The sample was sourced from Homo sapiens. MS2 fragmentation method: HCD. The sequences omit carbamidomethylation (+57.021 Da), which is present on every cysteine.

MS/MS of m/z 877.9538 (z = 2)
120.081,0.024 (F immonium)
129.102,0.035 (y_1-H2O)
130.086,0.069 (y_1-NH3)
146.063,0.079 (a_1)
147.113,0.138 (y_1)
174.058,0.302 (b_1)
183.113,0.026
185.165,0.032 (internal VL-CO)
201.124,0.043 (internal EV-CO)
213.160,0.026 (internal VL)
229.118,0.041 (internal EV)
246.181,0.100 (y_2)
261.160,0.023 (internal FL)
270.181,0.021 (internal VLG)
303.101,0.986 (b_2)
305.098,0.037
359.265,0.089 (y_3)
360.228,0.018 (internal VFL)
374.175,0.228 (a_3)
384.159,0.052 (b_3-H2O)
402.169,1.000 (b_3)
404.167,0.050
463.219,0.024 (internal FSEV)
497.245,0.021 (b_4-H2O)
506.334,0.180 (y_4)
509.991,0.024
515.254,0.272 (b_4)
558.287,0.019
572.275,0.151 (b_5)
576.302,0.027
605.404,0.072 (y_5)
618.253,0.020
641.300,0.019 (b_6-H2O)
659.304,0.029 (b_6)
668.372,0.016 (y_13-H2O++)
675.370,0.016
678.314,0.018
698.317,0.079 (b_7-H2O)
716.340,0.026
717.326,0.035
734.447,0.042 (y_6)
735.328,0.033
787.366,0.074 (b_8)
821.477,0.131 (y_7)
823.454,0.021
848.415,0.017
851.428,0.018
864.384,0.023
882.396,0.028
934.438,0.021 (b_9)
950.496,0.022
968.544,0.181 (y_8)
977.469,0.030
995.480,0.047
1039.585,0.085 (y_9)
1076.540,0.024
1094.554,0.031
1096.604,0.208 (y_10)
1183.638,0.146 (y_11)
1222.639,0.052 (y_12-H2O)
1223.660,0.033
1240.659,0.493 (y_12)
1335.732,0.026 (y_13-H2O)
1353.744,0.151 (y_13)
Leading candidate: (ac)-MEVLGSGAFSEVFLVK
Match confidence: confident
Modifications: acetylation on the N-terminus; Mass error: -1.7 ppm; Protein match: Calcium/calmodulin-dependent protein kinase type 1G (CAMK1G, Q96NX5); Species: Homo sapiens; Order not fixed by the main ion series: none